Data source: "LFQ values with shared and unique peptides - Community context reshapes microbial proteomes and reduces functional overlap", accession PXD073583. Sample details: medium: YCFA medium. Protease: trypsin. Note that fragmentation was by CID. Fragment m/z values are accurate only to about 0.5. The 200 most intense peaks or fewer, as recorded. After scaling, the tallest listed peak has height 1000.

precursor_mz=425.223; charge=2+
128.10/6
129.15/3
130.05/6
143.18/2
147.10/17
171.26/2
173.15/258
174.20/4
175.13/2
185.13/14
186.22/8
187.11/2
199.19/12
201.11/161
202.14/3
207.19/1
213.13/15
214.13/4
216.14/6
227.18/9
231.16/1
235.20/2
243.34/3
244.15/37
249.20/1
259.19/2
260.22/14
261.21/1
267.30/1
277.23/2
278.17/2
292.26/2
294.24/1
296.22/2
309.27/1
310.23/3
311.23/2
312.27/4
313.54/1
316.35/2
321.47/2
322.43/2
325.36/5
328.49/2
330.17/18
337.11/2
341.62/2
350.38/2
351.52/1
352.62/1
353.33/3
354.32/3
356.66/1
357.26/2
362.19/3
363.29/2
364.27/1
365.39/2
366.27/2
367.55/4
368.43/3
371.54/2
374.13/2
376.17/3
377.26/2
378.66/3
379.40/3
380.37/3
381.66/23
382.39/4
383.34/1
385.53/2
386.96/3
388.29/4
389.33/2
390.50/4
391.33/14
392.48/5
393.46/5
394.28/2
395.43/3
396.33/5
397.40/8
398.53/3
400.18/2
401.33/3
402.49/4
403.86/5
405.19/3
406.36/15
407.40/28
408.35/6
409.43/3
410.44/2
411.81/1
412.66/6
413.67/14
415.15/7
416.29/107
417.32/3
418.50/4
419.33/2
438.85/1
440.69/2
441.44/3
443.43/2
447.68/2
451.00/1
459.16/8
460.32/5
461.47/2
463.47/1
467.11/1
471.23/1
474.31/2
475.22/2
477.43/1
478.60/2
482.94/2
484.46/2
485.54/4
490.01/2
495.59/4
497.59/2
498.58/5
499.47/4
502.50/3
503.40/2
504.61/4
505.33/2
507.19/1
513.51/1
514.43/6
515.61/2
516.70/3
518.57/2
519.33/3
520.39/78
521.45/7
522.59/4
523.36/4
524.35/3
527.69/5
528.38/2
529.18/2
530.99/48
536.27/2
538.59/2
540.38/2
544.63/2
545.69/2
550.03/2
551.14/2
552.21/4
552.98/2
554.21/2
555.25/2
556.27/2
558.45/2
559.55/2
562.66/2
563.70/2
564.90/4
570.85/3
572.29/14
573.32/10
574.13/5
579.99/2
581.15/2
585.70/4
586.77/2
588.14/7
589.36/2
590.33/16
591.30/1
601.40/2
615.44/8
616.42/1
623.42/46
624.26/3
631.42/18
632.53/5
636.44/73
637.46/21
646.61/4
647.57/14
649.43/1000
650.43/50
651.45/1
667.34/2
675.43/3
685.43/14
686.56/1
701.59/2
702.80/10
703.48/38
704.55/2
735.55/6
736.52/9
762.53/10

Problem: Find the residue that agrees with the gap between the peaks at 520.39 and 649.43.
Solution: The spacing of 129.04 matches glutamate (E), whose residue mass is 129.04.

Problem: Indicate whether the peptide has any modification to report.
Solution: Nope.

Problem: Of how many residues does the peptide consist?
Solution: Peptide length = 7 residues.

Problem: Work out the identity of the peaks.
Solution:
m/z 520.39: y4
m/z 649.43: y5 +E
m/z 381.66: y6++ +L
m/z 201.11: b2 +SL
m/z 703.48: b6
m/z 173.15: a2
m/z 416.29: precursor-H2O++
m/z 521.45: y4 M+1
m/z 650.43: y5 M+1
m/z 704.55: b6 M+1

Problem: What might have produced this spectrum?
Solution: SLEEMIK
Confidence: 98%
Other contenders: none found

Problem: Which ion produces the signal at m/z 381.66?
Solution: Identity of m/z 381.66: y6++ - the last 6 residues (LEEMIK), charge 2+.